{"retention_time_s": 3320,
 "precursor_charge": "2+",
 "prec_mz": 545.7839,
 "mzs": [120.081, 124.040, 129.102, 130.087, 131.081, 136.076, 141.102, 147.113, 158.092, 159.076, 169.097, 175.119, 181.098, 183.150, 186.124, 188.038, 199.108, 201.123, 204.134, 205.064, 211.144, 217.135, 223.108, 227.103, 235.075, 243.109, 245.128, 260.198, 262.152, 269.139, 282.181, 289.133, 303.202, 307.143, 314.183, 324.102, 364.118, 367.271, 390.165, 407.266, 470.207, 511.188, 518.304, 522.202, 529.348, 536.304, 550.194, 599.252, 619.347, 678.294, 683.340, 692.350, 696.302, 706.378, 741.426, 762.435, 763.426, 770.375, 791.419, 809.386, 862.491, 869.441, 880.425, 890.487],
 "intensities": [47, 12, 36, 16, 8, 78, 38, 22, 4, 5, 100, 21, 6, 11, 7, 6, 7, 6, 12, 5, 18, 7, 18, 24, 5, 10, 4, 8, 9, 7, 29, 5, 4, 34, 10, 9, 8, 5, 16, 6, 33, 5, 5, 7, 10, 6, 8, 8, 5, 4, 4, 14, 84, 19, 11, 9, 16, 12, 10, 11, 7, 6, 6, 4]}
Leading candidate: IPAIPEYC[Carbamidomethyl]K (near certain)
Theoretical neutral mass: 1089.5529 Da; Matched intensity: 42%; Cleavages seen: 7 of 8; Protein: Dimethyl sulfoxide reductase chain A (dmsA, B4EZ02); Organism: Proteus mirabilis; Observed mass: 1089.553 Da
Assigned peaks: y1-H2O+ 129.10; y1-NH3+ 130.09; immonium Y 136.08; y1+ 147.11; a2+ 183.15; b2+ 211.14; b3+ 282.18; y2-H2O+ 289.13; y2+ 307.14; PEY internal 390.17; y3+ 470.21; PEYC[Carbamidomethyl] internal 550.19; y4+ 599.25; y5-H2O+ 678.29; y5+ 696.30; y6+ 809.39; y7+ 880.43
Likely interfering peptide: ASYSM[Oxidation]EFLK, 2+, precursor 546.26. Ions: b2+ 159.08; y2+ 260.20; y3+ 407.27; y4+ 536.30; y5+ 683.34; y6+ 770.38

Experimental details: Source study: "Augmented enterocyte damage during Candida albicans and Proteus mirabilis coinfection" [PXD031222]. Species listed for the study: Candida albicans and Proteus mirabilis HI4320. Experimental condition: strain: HI4320; medium: KBM cell culture medium; treatment: none (unconditioned medium); time: 5 h. Enzymatic digestion was performed using trypsin. Acquisition instrument: Q Exactive HF.